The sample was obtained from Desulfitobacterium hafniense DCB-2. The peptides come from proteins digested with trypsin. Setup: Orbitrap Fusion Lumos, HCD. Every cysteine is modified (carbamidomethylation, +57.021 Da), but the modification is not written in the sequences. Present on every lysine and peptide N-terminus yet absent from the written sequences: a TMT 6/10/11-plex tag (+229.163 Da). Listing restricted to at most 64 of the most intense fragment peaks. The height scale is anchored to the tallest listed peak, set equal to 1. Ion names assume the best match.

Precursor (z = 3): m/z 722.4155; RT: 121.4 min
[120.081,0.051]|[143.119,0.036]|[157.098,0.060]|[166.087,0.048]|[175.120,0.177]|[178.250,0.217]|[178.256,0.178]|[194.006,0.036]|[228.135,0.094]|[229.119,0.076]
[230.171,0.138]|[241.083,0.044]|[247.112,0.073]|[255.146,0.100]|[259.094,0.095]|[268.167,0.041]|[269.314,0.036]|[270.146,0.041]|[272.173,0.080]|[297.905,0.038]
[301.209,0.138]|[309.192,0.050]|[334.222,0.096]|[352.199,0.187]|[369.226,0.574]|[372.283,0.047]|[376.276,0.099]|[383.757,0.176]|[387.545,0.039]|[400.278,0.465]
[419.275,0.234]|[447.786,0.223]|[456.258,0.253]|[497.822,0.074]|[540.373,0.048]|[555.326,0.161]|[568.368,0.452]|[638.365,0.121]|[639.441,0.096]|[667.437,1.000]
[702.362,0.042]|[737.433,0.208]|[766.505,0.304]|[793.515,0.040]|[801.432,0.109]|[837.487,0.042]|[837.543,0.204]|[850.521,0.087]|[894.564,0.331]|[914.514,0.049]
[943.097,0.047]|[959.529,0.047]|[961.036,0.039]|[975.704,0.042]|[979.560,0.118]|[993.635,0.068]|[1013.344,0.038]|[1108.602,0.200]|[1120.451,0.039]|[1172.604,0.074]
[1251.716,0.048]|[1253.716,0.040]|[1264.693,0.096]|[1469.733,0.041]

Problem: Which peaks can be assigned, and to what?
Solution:
157.098 int. GV
175.120 y1+
228.135 int. VAG
229.119 int. VE
230.171 cleaved tag
241.083 int. EE-H2O
247.112 int. VM(ox)
255.146 y2-NH3+
259.094 int. EE
268.167 int. VPA
272.173 y2+
301.209 b1+
352.199 y3-NH3+
369.226 y3+
372.283 a2+
400.278 b2+
456.258 y4+
540.373 a4+
555.326 y5+
568.368 b4+
638.365 y6-CH4SO+
639.441 a5+
667.437 b5+
702.362 y6+
737.433 y7-CH4SO+
766.505 b6+
801.432 y7+
837.543 b7+
850.521 y8-CH4SO+
894.564 b8+
914.514 y8+
979.560 y9-CH4SO+
993.635 b9+
1108.602 y10-CH4SO+
1172.604 y10+
1251.716 b11+
1264.693 y12-CH4SO+

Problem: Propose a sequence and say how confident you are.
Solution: AVPAVVAGVEEIVM(ox)VSPPR
Estimated confidence: 0.99
Other possibilities: -

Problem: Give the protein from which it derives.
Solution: Histidinol dehydrogenase (hisD, B8FP19), residues 141 to 159.

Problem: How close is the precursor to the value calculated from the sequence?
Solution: With a calculated m/z of 722.4116, the error comes to +5.4 ppm.

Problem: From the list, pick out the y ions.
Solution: y1, y2, y3, y4, y5, y6, y7, y8 and y10.

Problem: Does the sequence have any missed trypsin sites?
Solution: Missed sites: 0.